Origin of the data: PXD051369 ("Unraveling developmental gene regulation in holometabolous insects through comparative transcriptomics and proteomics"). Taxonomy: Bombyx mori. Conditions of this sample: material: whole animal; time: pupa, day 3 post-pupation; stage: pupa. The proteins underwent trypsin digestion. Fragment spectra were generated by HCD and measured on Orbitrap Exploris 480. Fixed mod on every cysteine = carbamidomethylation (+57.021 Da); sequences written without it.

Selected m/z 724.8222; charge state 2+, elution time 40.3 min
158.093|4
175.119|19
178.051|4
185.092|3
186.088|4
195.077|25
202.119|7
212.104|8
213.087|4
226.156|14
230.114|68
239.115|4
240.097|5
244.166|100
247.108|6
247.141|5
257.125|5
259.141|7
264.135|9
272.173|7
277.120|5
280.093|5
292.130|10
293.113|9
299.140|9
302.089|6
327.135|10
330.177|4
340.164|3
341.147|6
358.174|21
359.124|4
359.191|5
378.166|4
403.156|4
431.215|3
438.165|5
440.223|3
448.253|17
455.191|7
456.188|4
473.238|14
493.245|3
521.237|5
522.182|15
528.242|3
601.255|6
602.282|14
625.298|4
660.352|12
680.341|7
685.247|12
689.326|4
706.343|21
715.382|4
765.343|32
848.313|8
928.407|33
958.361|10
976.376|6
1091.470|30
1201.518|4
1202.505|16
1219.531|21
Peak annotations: {"244.166": "y2 +PK", "359.191": "y3 +D", "473.238": "y4 +N", "602.282": "y5 +E", "765.343": "y6 +Y", "928.407": "y7 +Y", "1091.470": "y8 +Y", "1219.531": "y9 +Q", "230.114": "b2 +TQ", "358.174": "b3 +Q", "521.237": "b4 +Y", "226.156": "y2-H2O", "1201.518": "y9-H2O", "1202.505": "y9-NH3", "212.104": "b2-H2O", "213.087": "b2-NH3", "340.164": "b3-H2O", "341.147": "b3-NH3", "202.119": "a2", "330.177": "a3", "493.245": "a4", "257.125": "int(QQ)", "264.135": "int(QY-CO)", "292.130": "int(QY)", "293.113": "int(YE)", "299.140": "int(YY-CO)", "327.135": "int(YY)", "359.124": "int(END)", "455.191": "int(QYY)", "522.182": "int(YEND)"}
Proposed sequence: TQQYYYENDPK
Probability: 99%
Alternative assignments: -
Mods: none; Elemental formula: C65H89N15O23; Precursor mass error: +2.9 ppm; Explained intensity: 67%; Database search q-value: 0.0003; Measured neutral mass: 1447.630 Da; Residues whose order the peaks leave open: T1-Q2, P10-K11